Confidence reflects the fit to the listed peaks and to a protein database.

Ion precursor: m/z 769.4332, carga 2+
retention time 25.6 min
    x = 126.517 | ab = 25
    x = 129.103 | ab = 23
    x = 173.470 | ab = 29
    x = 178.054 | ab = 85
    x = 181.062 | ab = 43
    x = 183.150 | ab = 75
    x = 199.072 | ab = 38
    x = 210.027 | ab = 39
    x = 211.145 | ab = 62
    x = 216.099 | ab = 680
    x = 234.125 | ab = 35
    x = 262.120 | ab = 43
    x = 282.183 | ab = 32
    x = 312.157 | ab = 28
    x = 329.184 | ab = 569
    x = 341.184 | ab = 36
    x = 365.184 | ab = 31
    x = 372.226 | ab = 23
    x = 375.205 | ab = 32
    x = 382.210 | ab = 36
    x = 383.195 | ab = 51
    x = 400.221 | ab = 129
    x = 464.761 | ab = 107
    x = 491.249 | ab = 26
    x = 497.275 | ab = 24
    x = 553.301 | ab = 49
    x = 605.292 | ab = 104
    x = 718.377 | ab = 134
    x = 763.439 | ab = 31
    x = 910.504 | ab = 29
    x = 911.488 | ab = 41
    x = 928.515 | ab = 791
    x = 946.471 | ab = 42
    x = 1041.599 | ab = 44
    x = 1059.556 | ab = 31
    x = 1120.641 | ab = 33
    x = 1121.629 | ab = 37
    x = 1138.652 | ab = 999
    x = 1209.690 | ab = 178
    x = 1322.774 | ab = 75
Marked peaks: 491.249 y4; 605.292 y5 +N; 718.377 y6 +I; 928.515 y8 +PI; 464.761 y8 2+; 1041.599 y9 +I; 1138.652 y10 +P; 1209.690 y11 +A; 1322.774 y12 +L; 216.099 b2 +SQ; 329.184 b3 +L; 400.221 b4 +A; 497.275 b5 +P; 129.103 y1-H2O; 910.504 y8-H2O; 911.488 y8-NH3; 1120.641 y10-H2O; 1121.629 y10-NH3; 199.072 b2-NH3; 312.157 b3-NH3; 382.210 b4-H2O; 383.195 b4-NH3; 372.226 a4; 183.150 PI-CO internal; 211.145 PI internal; 282.183 LAP internal; 553.301 PIIND internal
Proposed peptide: SQLAPIPIINDQTK - 99%
PTMs: none
Molecular formula: C68H116N18O22
Precursor mass error: +0.4 ppm
From protein: TldD protein, part of proposed TldE/TldD proteolytic complex (KsCSTR_43030, Q1PX64)
Residues the ladder does not order: S1-Q2, P7-I8, D11-K14

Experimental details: The sample was obtained from Candidatus Kuenenia stuttgartensis. Recorded for this sample: run type: fraction series; strain: CSTR1; material: cell extract; extract: size exclusion fraction F18 (0.5 mL); fraction: F18. Enzyme: trypsin. Instrument and fragmentation method: Orbitrap Fusion, HCD.